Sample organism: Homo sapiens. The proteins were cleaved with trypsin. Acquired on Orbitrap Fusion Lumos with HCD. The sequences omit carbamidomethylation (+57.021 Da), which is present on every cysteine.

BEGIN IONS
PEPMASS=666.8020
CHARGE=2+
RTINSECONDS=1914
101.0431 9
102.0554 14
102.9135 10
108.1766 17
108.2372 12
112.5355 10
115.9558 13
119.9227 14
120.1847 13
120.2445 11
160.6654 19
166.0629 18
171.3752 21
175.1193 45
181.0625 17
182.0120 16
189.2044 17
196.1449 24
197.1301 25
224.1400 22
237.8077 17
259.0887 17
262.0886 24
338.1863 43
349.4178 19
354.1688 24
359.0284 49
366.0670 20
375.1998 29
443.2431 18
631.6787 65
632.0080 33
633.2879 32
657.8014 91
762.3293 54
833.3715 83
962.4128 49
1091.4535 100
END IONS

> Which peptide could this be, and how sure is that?
* QLEEAEEEAQ(deam)R	98%

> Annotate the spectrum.
102.0554,immonium E
175.1193,y1
224.1400,b2-H2O
354.1688,b3-NH3
375.1998,y3
633.2879,y5
657.8014,parent-H2O++
762.3293,y6
833.3715,y7
962.4128,y8
1091.4535,y9